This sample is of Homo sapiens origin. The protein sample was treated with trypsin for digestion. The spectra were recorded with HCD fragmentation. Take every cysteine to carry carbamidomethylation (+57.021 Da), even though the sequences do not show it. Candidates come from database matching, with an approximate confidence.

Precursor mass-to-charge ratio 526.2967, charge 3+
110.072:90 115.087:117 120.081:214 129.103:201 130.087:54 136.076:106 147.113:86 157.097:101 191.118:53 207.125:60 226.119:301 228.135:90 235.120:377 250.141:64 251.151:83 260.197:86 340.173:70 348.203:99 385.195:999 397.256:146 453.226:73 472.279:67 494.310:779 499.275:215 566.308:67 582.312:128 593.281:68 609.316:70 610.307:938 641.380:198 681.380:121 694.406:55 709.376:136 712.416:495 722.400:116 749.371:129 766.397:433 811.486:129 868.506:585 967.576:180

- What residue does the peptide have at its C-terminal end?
  The residue is lysine (K).

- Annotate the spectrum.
  immonium H 110.07
immonium F 120.08
y1-H2O 129.10
y1-NH3 130.09
y1 147.11
int(VG) 157.10
int(PH-CO) 207.13
int(PQ) 226.12
int(QV) 228.14
int(PH) 235.12
int(HI) 251.15
y2 260.20
int(PHI) 348.20
b3 385.20
y3 397.26
int(AFPH) 453.23
y4 494.31
a5 582.31
b5-NH3 593.28
b5 610.31
y5 641.38
a6 681.38
b6 709.38
y6 712.42
b7-NH3 749.37
b7 766.40
y7 811.49
y8 868.51
y9 967.58

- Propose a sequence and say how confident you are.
  1) [Carbamyl]-RANPQVGVAFPHIK (confidence 99%)

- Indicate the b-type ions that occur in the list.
  b3, b5, b6 and b7.

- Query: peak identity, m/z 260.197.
  For m/z 260.197, the assignment is y2: the last 2 residues (IK), charge 1+.